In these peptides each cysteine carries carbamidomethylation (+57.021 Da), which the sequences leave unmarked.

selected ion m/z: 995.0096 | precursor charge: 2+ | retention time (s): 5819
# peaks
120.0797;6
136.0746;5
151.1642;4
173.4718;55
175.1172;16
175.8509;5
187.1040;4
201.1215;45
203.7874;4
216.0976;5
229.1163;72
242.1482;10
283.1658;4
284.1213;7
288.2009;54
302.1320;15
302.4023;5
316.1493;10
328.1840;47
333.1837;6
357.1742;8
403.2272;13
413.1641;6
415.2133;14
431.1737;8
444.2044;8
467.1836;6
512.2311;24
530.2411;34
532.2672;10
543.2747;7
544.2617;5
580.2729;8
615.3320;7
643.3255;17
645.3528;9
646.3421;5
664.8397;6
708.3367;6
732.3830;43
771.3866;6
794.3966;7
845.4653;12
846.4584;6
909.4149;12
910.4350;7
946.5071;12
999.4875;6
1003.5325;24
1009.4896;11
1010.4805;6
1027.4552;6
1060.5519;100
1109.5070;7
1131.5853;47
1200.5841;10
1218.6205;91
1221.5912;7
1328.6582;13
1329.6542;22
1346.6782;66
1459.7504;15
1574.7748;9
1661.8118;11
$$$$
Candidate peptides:
  DLVSDIQSAGGTISLEDLR (99%)
Modifications: none | Calculated mass: 1988.0062 Da | Cleavages seen: 17 of 18 | Neutral mass: 1988.005 Da | Residues whose order the peaks leave open: D1-L2
Assigned peaks: 175.1172: y1, 288.2009: y2, 403.2272: y3, 532.2672: y4, 645.3528: y5, 732.3830: y6, 845.4653: y7, 946.5071: y8, 1003.5325: y9, 1060.5519: y10, 1131.5853: y11, 1218.6205: y12, 1346.6782: y13, 1459.7504: y14, 1574.7748: y15, 1661.8118: y16, 229.1163: b2, 328.1840: b3, 415.2133: b4, 530.2411: b5, 643.3255: b6, 771.3866: b7, 1328.6582: y13-H2O, 1329.6542: y13-NH3, 664.8397: y13-H2O++, 512.2311: b5-H2O, 201.1215: a2, 615.3320: a6, 187.1040: internal-VS, 216.0976: internal-QS, 242.1482: internal-IQ, 284.1213: internal-VSD-H2O, 302.1320: internal-VSD, 316.1493: internal-SDI, 357.1742: internal-DIQ, 444.2044: internal-SDIQ

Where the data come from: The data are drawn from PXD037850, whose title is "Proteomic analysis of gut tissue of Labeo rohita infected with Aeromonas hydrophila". Organism: Labeo rohita. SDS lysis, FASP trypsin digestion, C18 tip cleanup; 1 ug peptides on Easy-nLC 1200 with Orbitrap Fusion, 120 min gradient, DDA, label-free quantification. Experimental condition: material: intestine tissue; treatment: vehicle (PBS injection); time: 48 hours post infection. Proteolysis: trypsin. For these measurements the instrument was Orbitrap Fusion and fragmentation was done by HCD.